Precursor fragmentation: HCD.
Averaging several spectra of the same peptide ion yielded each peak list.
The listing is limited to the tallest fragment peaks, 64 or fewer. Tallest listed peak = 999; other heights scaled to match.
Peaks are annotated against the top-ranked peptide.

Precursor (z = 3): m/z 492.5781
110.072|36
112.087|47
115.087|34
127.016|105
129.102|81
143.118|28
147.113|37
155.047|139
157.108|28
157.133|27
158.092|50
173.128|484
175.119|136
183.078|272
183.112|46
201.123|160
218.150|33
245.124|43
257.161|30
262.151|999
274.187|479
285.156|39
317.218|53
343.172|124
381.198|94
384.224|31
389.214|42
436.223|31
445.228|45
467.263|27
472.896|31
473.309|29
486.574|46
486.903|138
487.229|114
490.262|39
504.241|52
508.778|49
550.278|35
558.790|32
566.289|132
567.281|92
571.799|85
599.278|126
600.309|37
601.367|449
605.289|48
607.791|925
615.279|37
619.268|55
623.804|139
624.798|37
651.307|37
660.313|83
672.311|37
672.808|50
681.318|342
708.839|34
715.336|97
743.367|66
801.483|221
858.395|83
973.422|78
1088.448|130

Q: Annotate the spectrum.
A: y1 +R 175.12 | y2 +S 262.15 | y4 +LD 490.26 | y5 +D 605.29 | y6++ +R 381.20 | y10++ 567.28 | y11++ +D 624.80 | y12++ +A 660.31 | b3 +RAD 343.17 | b5 +GS 487.23 | b6 +L 600.31 | b7 +D 715.34 | b8++ +R 436.22 | b10++ +DL 550.28 | b11++ +D 607.79 | b12++ +S 651.31 | y1-H2O 157.11 | y1-NH3 158.09 | y2-NH3 245.12 | b11-NH3++ 599.28 | parent-H2O+++ 486.57 | parent-NH3+++ 486.90 | internal SL-CO 173.13 | internal SL-H2O 183.11 | internal SL 201.12 | R-NH3 immonium 112.09

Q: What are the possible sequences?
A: RADGSLDRDLDSR 99%

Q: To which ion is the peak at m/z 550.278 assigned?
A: Identity of m/z 550.278: b10++ - the first 10 residues (RADGSLDRDL), charge 2+.

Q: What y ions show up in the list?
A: y1, y2, y4, y5, y6, y10, y11 and y12.

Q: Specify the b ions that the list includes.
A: b3, b5, b6, b7, b8, b10, b11 and b12.